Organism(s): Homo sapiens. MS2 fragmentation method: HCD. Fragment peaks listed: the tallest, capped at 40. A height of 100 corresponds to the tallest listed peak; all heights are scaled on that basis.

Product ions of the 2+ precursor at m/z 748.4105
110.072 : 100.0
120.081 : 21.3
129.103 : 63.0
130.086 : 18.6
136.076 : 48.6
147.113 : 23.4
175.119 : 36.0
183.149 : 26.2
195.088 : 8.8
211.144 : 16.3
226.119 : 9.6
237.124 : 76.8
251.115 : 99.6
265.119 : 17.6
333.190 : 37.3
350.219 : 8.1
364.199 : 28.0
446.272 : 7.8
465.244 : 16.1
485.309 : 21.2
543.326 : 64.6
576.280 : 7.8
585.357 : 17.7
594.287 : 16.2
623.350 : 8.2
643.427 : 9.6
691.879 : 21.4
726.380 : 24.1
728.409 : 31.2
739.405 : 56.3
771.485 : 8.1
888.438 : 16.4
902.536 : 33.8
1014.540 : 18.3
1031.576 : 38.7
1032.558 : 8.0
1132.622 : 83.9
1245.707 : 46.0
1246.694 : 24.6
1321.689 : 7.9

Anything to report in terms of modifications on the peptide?
Yes, report acetylation on the N-terminus.

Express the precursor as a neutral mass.
1494.806 Da, the result of (m/z minus 1.00728) times 2.

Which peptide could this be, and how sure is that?
#1 (+42.01)-AHLTEMQAKVAVR: secure

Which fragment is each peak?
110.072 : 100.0 [imm(H)]
120.081 : 21.3 [?]
129.103 : 63.0 [?]
130.086 : 18.6 [?]
136.076 : 48.6 [?]
147.113 : 23.4 [?]
175.119 : 36.0 [y(1)+]
183.149 : 26.2 [?]
195.088 : 8.8 [?]
211.144 : 16.3 [?]
226.119 : 9.6 [?]
237.124 : 76.8 [?]
251.115 : 99.6 [b(2)+]
265.119 : 17.6 [?]
333.190 : 37.3 [?]
350.219 : 8.1 [?]
364.199 : 28.0 [b(3)+]
446.272 : 7.8 [?]
465.244 : 16.1 [b(4)+]
485.309 : 21.2 [?]
543.326 : 64.6 [?]
576.280 : 7.8 [b(5)-H2O+]
585.357 : 17.7 [?]
594.287 : 16.2 [b(5)+]
623.350 : 8.2 [y(11)++]
643.427 : 9.6 [y(6)+]
691.879 : 21.4 [y(12)++]
726.380 : 24.1 [?]
728.409 : 31.2 [?]
739.405 : 56.3 [precursor-H2O++]
771.485 : 8.1 [y(7)+]
888.438 : 16.4 [?]
902.536 : 33.8 [y(8)+]
1014.540 : 18.3 [y(9)-NH3+]
1031.576 : 38.7 [y(9)+]
1032.558 : 8.0 [?]
1132.622 : 83.9 [y(10)+]
1245.707 : 46.0 [y(11)+]
1246.694 : 24.6 [?]
1321.689 : 7.9 [b(12)+]